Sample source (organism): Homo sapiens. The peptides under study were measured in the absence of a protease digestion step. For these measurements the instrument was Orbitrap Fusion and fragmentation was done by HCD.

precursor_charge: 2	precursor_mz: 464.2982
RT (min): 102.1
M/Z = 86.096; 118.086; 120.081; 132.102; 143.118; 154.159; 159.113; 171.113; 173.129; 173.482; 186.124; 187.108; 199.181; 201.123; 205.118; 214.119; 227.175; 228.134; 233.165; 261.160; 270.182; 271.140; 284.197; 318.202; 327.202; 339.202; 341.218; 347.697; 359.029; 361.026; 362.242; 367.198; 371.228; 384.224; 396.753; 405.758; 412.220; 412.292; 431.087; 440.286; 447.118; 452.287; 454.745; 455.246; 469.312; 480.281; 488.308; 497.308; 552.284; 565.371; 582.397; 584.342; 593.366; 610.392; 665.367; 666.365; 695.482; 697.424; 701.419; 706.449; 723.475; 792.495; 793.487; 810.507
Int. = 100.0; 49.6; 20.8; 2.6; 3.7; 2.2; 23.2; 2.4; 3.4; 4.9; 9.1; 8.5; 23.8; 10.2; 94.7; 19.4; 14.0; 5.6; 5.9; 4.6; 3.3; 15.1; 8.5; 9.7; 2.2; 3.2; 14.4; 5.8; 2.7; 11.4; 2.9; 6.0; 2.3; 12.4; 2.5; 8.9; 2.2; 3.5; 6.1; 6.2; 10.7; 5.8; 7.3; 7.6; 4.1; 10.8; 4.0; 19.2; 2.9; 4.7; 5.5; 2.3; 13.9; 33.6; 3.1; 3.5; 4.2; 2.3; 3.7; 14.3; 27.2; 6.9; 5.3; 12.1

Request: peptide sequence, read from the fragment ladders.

Charge 2+ and m/z 464.2982 put the neutral mass of the precursor at 926.582 Da.

From a start of water plus a proton (19.018), the y ions read from the C-terminal end:
y1 118.086: +99.068 = V
y2 205.118: +87.032 = S
y3 318.202: +113.084 = L/I
y5 488.308: +170.106 = a gap consistent with A + V, or G + L/I
y7 701.419: +213.111 = a gap consistent with G + R, or N + V
From the end of the y ladder to the whole peptide (MH+): 226.17 = a gap consistent with L/I + L/I

b series read N-terminus first; origin at a proton (1.007):
b2 227.175: +226.168 = a gap consistent with L/I + L/I
b3 341.218: +114.043 = N
b4 440.286: +99.068 = V
b5 497.308: +57.022 = G
b6 610.392: +113.084 = L/I
b7 723.475: +113.083 = L/I
b8 810.507: +87.032 = S
From the last b ion to the whole peptide (MH+, less water): 99.07 = V

From these steps alone: [gap 226.168]NVGLLSV. Leu and Ile weigh the same, so both are written L.

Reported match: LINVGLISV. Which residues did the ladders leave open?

Gap 226.168 -> LI (226.168)
The whole peptide comes to 926.580 Da, against 926.582 measured.

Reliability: confident
Annotated peaks: 86.096 L/I immonium; 118.086 y1; 143.118 int(GL-CO); 171.113 int(GL); 173.129 int(IS-CO); 186.124 int(NV-CO); 187.108 y2-H2O; 199.181 a2; 201.123 int(IS); 205.118 y2; 214.119 int(NV); 227.175 b2; 228.134 int(IN); 270.182 int(VGL); 271.140 int(NVG); 284.197 int(GLI); 318.202 y3; 327.202 int(INV); 341.218 b3; 371.228 int(GLIS); 384.224 int(INVG); 412.292 a4; 440.286 b4; 469.312 a5; 480.281 b5-NH3; 488.308 y5; 497.308 b5; 582.397 a6; 593.366 b6-NH3; 610.392 b6; 695.482 a7; 701.419 y7; 706.449 b7-NH3; 723.475 b7; 792.495 b8-H2O; 793.487 b8-NH3; 810.507 b8